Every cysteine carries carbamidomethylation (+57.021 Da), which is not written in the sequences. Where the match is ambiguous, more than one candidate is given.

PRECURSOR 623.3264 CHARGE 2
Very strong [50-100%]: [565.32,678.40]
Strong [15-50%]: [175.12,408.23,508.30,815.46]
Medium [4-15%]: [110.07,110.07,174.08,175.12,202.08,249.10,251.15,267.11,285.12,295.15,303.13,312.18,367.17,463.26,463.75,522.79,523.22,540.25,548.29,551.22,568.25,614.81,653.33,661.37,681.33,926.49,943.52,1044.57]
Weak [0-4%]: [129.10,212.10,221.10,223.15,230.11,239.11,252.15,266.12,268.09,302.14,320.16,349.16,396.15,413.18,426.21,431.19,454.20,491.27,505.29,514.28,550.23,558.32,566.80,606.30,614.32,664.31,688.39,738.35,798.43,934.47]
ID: NSTQHLGPVHR (prob. 99%)
Modified residues: none
Molecular formula: C52H84N20O16
Calculated monoisotopic mass: 1244.6374 Da
Precursor mass error: +0.7 ppm
Intensity explained: 87%
Bond coverage: 8 of 10
Source protein: Nck-associated protein 1-like (NCKAP1L, P55160)
Location: 69-79
Taxon: Homo sapiens
Order not fixed by the main ion series: N1-S2, P8-V9
Ions assigned:
mz,ion
110.07,immonium H
174.08,a2
175.12,y1
202.08,b2
212.10,internal TQ-H2O
223.15,internal HL-CO
230.11,internal TQ
251.15,internal HL
266.12,internal QH
285.12,b3-H2O
295.15,y2-NH3
303.13,b3
312.18,y2
349.16,internal TQH-H2O
367.17,internal TQH
408.23,y7²⁺
413.18,b4-H2O
431.19,b4
454.20,internal STQH
463.75,y8-NH3²⁺
491.27,y4-NH3
508.30,y4
514.28,y9-NH3²⁺
522.79,y9²⁺
540.25,a5
548.29,y5-NH3
550.23,b5-H2O
551.22,b5-NH3
565.32,y5
568.25,b5
614.32,precursor-H2O²⁺
614.81,precursor-NH3²⁺
653.33,a6
661.37,y6-NH3
664.31,b6-NH3
678.40,y6
681.33,b6
738.35,b7
798.43,y7-NH3
815.46,y7
926.49,y8-NH3
934.47,b9
943.52,y8
1044.57,y9

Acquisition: In terms of species, the sample is from Homo sapiens. Sample conditions: clinical group: histologically normal; time: adult; material: CD8+ T cells; extract: basic reversed-phase peptide fractionation; method: basic reversed-phase fractionation, LTQ Orbitrap Elite; fraction: 22. The proteins had been digested by trypsin. Peptides were fragmented with HCD.